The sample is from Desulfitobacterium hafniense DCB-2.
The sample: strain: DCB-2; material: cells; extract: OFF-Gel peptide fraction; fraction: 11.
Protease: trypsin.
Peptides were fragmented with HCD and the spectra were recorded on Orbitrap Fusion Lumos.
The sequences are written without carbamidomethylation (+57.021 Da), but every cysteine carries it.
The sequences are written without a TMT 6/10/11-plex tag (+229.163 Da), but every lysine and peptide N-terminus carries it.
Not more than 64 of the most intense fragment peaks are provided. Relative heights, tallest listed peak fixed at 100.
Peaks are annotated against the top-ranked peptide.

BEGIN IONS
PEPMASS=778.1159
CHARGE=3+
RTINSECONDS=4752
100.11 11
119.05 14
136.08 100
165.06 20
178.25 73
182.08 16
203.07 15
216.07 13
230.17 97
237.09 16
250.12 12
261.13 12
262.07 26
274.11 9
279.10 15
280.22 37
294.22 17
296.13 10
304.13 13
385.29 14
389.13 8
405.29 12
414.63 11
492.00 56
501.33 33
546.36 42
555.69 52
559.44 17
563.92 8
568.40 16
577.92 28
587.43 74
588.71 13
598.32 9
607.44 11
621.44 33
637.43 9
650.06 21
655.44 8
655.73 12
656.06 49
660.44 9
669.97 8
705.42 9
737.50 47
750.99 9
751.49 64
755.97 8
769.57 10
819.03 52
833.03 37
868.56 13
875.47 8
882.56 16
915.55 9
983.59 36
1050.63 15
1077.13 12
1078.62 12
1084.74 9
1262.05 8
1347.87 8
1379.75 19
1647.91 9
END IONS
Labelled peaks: [(136.08, "Y immonium"), (182.08, "y1"), (230.17, "whole tag"), (274.11, "internal SDA"), (279.10, "y2-NH3"), (294.22, "b1++"), (296.13, "y2"), (559.44, "a1"), (568.40, "internal PIK"), (577.92, "b4++"), (587.43, "b1"), (621.44, "b5++"), (655.44, "internal PIKS"), (669.97, "b6++"), (705.42, "internal KSPY"), (751.49, "b7++"), (769.57, "a3"), (833.03, "b8++"), (882.56, "b9++"), (915.55, "internal PIKSPY"), (983.59, "b11++")]
Peptide: KPIKSPYYVSDANY
Assignment confidence: almost certain, 99%
Precursor mass error: +7.5 ppm | Share of listed intensity explained: 42% | Protein match: Pyruvate:ferredoxin oxidoreductase (Dhaf_0054, B8FY18) | Species: Desulfitobacterium hafniense | Neutral mass: 2331.326 Da | Termini: one end was not made by the enzyme | Stretches of unproven order: P2-K4, S10-D11